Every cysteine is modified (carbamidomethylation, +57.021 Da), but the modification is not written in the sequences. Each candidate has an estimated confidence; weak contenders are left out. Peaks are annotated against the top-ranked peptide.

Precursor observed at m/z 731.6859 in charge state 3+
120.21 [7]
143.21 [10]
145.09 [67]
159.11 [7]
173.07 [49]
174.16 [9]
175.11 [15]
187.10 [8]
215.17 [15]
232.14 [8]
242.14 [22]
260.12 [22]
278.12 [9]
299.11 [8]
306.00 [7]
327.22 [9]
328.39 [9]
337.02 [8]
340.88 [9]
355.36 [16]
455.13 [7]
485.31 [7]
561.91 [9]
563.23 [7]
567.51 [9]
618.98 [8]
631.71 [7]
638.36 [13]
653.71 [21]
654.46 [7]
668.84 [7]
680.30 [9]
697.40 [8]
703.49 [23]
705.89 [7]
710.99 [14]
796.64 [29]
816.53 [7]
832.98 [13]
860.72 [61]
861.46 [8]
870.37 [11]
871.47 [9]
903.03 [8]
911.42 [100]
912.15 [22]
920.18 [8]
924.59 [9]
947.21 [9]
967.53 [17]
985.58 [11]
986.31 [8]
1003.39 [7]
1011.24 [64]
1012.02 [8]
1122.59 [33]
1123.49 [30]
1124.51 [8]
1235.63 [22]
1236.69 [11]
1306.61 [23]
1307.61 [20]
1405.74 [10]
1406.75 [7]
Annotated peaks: imm. F = 120.21, a2 = 145.09, imm. W = 159.11, b2 = 173.07, y1 = 175.11, b4++ = 187.10, a3 = 232.14, b3-H2O = 242.14, b3 = 260.12, y8++ = 561.91, y4 = 563.23, y11++ = 703.49, y12++ = 796.64, y14++ = 860.72, y6 = 870.37, y15++ = 911.42, y16++ = 967.53, y7 = 985.58, y17++ = 1011.24, y8 = 1122.59, y8 isotope = 1123.49, y9 = 1235.63, y9 isotope = 1236.69, y10 = 1306.61, y10 isotope = 1307.61, y11 = 1405.74, y11 isotope = 1406.75
Candidates:
- TASITGAWVALHDCFAWMR (99%)
Mods: only the fixed ones
Monoisotopic mass: 2192.0296 Da
Precursor mass error: +2.9 ppm
Explained intensity: 66%
Bond coverage: 13 of 18
From protein: Ribonuclease PH (rph, A9VZR7)
Neutral mass: 2192.036 Da
Residues whose order the peaks leave open: T1-A2, G6-A7, C14-F15, A16-M18

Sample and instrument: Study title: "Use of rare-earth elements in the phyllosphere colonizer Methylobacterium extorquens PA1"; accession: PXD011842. Source species: Methylorubrum extorquens PA1. Recorded for this sample: strain: PA1; material: bacterial cells. The peptides result from digestion with trypsin. How were the spectra acquired? On Orbitrap Fusion, using HCD. Expect fragment mass errors of up to 0.5 m/z.